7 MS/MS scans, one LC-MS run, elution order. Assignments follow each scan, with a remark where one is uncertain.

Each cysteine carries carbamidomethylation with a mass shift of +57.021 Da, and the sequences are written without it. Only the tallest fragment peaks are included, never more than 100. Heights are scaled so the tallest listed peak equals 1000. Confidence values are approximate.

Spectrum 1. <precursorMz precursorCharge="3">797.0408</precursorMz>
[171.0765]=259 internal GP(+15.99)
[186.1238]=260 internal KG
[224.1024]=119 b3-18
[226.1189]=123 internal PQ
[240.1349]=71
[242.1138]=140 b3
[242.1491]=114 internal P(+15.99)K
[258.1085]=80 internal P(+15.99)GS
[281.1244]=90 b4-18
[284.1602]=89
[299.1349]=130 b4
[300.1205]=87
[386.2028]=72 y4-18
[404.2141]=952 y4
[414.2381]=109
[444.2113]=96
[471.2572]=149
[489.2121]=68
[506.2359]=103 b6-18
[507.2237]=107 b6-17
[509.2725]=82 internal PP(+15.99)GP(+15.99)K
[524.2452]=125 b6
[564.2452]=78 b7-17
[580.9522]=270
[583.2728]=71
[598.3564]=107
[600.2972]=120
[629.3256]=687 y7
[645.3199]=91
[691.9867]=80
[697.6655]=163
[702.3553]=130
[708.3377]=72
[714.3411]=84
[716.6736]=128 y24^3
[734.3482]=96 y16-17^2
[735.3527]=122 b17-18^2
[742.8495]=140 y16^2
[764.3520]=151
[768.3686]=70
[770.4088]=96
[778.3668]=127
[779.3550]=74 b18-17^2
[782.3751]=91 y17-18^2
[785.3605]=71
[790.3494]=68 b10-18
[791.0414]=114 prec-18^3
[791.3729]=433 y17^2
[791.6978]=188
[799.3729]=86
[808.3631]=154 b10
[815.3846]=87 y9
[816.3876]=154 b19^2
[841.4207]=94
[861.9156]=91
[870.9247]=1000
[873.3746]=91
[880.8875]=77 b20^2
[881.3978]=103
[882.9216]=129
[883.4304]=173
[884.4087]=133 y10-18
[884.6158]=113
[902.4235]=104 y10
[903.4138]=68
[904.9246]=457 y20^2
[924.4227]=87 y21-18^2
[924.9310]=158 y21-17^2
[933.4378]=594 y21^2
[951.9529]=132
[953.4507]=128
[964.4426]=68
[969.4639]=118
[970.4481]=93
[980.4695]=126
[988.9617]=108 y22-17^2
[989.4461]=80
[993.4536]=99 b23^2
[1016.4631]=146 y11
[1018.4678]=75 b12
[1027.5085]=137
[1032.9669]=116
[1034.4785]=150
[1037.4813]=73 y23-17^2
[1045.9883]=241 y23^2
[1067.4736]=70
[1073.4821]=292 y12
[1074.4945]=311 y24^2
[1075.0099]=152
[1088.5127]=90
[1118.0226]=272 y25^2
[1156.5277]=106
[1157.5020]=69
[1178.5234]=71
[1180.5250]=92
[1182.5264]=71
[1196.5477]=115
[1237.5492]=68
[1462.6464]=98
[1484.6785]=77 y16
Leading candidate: GPSGPQGP(+15.99)GGPP(+15.99)GP(+15.99)KGNSGEPGAP(+15.99)GSK
Probability correct: 0.70
Runners-up: other, probability 0.30
Neutral mass: 2388.101 Da

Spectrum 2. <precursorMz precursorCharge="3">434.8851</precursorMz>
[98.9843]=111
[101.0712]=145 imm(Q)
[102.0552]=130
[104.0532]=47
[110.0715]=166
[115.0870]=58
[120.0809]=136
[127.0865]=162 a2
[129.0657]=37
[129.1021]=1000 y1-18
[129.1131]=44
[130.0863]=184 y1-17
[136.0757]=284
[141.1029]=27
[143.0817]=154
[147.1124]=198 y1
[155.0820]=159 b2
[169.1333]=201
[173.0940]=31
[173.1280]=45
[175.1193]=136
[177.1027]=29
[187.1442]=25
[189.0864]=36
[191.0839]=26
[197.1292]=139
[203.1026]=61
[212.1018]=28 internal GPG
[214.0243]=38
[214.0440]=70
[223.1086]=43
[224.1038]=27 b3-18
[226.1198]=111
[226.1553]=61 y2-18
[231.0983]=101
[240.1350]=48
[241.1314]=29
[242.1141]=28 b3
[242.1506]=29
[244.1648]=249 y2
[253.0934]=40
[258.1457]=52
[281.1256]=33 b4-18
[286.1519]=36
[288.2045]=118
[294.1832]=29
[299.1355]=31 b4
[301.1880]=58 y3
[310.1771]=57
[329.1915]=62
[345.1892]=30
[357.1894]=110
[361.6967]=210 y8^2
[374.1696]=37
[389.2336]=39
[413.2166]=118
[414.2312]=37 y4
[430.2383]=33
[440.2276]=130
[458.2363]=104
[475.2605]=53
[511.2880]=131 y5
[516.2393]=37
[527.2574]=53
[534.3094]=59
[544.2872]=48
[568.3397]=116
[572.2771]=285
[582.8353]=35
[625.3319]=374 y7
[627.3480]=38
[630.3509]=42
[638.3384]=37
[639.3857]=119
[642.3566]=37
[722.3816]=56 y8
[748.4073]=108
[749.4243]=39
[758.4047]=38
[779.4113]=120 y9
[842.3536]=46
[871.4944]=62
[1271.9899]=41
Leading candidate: GPSGPQGPGGPP(+15.99)GPK
Probability correct: 0.75
Runners-up: other, probability 0.25
Neutral mass: 1301.633 Da

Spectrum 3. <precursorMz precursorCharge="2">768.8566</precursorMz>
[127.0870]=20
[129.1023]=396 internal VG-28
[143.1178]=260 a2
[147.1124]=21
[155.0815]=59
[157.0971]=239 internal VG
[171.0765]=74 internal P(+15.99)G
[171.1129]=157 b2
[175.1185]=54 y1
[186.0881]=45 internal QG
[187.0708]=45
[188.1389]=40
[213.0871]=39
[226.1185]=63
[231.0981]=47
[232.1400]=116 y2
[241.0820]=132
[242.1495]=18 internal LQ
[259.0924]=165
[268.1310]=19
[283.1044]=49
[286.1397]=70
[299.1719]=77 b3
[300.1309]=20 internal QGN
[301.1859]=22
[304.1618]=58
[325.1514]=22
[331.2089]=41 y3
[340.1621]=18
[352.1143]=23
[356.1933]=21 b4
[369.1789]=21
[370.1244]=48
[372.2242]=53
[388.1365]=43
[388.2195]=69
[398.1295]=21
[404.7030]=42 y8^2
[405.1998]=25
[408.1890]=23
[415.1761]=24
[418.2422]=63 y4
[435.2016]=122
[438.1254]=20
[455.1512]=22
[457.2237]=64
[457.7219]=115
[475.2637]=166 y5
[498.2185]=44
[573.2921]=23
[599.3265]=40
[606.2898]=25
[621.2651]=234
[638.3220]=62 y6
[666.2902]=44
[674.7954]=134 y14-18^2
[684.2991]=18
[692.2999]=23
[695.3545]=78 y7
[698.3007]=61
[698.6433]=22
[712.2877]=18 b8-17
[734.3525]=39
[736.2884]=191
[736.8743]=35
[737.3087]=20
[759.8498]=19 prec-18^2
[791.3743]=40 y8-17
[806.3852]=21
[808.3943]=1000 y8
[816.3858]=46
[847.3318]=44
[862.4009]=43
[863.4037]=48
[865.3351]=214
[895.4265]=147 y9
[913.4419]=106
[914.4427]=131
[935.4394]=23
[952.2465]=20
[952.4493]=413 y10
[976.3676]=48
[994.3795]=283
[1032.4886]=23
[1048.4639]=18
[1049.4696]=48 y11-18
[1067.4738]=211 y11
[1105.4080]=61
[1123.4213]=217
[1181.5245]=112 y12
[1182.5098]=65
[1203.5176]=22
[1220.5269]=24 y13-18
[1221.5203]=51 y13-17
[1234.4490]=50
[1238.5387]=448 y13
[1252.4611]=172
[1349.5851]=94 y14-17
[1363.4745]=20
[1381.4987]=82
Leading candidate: GLQGNDGSP(+15.99)GYGSVGR
Probability correct: 0.90
Share of listed intensity explained: 53%
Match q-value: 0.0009
Neutral mass: 1535.699 Da

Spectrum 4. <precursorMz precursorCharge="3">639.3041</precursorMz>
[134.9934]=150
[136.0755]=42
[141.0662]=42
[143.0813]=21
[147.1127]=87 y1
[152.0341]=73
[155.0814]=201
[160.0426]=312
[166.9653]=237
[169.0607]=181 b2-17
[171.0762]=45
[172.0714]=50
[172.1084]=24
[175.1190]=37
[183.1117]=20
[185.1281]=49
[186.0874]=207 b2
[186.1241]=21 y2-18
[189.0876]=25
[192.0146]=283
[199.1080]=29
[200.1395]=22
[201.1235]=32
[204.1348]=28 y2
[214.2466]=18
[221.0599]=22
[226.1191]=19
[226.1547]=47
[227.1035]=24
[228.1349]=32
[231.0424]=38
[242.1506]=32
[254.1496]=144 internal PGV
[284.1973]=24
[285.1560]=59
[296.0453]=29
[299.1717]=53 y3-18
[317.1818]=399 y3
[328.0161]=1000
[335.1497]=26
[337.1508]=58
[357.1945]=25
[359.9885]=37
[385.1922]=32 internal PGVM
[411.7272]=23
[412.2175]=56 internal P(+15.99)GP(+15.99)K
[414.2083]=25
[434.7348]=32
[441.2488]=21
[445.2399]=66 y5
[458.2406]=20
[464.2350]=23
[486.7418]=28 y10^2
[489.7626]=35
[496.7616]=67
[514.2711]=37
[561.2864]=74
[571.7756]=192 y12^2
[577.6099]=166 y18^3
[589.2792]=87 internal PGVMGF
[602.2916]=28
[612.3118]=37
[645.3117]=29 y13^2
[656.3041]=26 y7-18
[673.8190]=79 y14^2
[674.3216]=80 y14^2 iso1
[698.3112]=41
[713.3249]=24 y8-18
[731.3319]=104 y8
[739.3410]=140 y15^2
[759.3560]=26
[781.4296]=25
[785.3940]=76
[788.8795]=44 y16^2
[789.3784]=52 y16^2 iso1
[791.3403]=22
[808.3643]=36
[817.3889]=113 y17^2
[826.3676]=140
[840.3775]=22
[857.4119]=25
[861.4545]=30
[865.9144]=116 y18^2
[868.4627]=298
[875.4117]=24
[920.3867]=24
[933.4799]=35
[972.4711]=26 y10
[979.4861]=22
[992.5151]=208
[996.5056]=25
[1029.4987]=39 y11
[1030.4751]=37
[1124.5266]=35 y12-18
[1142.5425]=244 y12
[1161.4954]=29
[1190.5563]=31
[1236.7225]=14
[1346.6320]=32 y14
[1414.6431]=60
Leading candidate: GQPGVMGFP(+15.99)GP(+15.99)KGNDGAP(+15.99)GK
Probability correct: 0.75
Runners-up: other, probability 0.25
Neutral mass: 1914.890 Da

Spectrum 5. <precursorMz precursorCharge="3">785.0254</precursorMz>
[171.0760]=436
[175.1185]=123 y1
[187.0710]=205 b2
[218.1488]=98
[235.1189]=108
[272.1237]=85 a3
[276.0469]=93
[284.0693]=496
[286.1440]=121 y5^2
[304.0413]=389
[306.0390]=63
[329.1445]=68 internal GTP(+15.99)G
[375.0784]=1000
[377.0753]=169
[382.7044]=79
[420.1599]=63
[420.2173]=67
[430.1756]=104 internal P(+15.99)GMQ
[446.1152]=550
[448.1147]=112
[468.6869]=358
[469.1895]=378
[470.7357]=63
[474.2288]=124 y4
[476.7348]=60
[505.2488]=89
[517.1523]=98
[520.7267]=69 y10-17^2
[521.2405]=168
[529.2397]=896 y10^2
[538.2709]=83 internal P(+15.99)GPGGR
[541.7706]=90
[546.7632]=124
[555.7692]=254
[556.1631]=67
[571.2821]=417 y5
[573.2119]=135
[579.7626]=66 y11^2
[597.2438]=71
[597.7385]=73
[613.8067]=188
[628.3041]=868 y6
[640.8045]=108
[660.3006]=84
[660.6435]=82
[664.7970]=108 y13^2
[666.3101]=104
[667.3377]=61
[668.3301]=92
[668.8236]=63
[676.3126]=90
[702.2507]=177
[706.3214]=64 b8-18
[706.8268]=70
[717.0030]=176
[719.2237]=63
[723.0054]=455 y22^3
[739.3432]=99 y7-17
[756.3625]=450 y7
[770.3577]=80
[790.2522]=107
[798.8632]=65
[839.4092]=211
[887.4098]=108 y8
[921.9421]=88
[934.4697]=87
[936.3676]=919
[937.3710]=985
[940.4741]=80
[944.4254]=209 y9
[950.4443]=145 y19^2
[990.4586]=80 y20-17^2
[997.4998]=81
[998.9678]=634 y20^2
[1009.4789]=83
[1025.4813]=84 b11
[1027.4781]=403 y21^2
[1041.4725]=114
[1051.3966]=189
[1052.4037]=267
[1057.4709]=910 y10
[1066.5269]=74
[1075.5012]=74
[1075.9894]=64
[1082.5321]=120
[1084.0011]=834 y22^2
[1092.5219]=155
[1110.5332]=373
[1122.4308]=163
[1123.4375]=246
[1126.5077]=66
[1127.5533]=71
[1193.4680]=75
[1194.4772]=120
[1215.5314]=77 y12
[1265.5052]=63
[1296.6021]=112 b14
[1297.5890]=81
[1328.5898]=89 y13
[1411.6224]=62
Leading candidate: GEP(+15.99)GPGGRPGFP(+15.99)GTP(+15.99)GMQGPP(+15.99)GER
Probability correct: 0.50
Runners-up: GEP(+15.99)GPGGRP(+15.99)GFPGTP(+15.99)GMQGPP(+15.99)GER, probability 0.25; other, probability 0.25
The site of the modification is ambiguous.
Neutral mass: 2352.054 Da

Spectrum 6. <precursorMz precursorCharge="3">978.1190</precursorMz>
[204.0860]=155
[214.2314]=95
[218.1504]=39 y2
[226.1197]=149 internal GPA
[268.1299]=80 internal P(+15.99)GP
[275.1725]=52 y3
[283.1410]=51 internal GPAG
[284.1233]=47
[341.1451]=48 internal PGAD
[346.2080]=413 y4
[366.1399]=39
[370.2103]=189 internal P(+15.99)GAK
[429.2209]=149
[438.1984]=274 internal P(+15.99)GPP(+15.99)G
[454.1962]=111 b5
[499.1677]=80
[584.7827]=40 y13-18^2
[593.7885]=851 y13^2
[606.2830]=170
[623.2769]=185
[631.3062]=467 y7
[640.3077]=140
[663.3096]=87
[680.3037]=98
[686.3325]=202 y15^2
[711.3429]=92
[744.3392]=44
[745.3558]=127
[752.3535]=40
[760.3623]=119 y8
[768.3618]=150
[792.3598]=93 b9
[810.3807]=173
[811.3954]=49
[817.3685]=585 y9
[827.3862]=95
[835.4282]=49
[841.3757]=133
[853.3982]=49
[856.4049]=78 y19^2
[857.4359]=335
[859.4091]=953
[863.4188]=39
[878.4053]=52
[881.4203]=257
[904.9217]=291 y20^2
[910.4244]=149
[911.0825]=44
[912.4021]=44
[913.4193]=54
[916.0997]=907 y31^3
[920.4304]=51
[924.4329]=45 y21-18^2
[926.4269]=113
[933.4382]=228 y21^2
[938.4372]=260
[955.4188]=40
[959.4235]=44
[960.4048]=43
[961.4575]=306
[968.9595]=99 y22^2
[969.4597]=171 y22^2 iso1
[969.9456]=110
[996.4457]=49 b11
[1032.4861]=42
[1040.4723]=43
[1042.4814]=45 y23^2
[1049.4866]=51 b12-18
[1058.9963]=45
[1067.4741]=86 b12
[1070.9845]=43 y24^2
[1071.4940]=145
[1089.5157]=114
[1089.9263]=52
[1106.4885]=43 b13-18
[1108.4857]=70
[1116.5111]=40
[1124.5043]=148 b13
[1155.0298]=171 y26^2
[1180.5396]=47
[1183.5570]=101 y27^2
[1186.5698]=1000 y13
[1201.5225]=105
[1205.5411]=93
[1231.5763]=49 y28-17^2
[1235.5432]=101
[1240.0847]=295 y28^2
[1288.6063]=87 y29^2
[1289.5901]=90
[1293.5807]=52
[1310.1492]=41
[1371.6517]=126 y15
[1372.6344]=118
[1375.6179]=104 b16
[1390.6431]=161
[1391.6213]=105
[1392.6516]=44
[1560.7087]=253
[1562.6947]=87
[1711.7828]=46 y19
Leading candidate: GEP(+15.99)GPP(+15.99)GPAGFAGPPGADGQP(+15.99)GAKGEP(+15.99)GDAGAK
Probability correct: 0.50
Runners-up: GEPGP(+15.99)P(+15.99)GPAGFAGPPGADGQP(+15.99)GAKGEP(+15.99)GDAGAK, probability 0.20; other, probability 0.30
The site of the modification is ambiguous.
Neutral mass: 2931.335 Da

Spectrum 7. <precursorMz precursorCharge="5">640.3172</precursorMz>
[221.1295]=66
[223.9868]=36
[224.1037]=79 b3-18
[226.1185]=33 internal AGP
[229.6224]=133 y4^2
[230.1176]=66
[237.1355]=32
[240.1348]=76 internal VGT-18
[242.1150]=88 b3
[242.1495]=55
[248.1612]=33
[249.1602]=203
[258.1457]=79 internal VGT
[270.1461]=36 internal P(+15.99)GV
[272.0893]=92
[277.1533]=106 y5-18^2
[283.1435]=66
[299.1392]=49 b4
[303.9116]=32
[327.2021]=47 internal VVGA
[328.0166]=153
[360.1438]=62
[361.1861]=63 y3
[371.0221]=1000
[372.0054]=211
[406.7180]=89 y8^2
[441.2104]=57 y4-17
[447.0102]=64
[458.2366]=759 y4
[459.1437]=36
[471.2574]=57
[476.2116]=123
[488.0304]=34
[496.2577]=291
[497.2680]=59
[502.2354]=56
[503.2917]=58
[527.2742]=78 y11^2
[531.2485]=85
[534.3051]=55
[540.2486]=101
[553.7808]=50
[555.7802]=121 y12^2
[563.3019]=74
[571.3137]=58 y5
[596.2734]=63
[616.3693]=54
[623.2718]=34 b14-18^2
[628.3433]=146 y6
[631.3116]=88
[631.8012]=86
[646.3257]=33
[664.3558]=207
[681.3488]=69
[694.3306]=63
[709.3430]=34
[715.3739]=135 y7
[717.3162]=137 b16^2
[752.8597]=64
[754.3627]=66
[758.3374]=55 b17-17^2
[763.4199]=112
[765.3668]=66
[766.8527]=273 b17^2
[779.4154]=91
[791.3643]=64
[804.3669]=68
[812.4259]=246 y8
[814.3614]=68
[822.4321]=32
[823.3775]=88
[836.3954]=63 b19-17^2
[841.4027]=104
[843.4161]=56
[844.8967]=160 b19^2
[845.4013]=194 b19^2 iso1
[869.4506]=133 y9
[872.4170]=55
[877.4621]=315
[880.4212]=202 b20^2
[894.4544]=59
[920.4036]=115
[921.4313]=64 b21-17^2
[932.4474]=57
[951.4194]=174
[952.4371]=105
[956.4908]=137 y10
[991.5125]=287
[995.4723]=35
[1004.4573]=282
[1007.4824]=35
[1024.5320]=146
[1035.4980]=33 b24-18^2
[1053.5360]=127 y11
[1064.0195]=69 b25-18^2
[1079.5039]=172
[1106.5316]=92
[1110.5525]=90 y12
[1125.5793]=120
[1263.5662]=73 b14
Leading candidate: GPSGPP(+15.99)GPDGNKGEP(+15.99)GVVGAVGTAGPSGPSGLPGER
Probability correct: 0.35
Runners-up: other, probability 0.65
Neutral mass: 3196.550 Da

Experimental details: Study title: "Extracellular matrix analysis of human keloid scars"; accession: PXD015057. The biological source of the sample is Homo sapiens. Experimental condition: material: dermis (de-epithelialized skin); extract: 0.5 M sodium chloride (loosely bound ECM fraction). The protein sample was treated with trypsin for digestion. Which instrument? Q Exactive.